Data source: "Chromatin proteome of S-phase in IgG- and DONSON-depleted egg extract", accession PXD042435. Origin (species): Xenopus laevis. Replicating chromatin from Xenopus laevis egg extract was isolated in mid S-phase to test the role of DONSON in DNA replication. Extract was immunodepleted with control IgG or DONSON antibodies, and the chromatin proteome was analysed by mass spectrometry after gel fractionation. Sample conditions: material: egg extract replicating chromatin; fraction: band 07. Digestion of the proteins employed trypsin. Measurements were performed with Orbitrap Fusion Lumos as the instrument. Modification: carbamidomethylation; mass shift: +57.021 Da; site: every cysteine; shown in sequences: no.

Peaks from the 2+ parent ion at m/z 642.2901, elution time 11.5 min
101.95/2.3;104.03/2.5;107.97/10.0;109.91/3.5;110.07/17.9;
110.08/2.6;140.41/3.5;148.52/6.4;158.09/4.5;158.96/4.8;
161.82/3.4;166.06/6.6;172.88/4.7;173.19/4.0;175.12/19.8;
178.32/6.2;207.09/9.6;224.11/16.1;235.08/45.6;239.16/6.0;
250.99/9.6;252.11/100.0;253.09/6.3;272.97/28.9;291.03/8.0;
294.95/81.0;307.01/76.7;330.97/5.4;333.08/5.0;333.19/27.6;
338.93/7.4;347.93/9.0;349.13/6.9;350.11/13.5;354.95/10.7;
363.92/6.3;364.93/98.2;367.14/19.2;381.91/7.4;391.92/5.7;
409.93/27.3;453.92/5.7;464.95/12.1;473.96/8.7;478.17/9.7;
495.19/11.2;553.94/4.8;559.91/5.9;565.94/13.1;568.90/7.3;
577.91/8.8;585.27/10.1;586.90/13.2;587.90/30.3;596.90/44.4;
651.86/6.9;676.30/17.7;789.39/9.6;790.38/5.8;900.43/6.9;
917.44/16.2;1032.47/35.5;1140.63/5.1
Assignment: NHDQINNDSAR - 0.99
PTMs: none; Chemical formula: C49H78N20O21; Intensity explained: 37%; Bonds covered: 7 of 10; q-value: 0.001; Protein: Maternal DNA replication licensing factor mcm3 (mmcm3, P49739); Position in protein: 599-609
Fragment assignments: 175.12 y1; 333.19 y3; 676.30 y6; 789.39 y7; 917.44 y8; 1032.47 y9; 585.27 y10²⁺; 252.11 b2; 367.14 b3; 495.19 b4; 158.09 y1-NH3; 235.08 b2-NH3; 349.13 b3-H2O; 350.11 b3-NH3; 478.17 b4-NH3; 224.11 a2; 110.07 imm(H)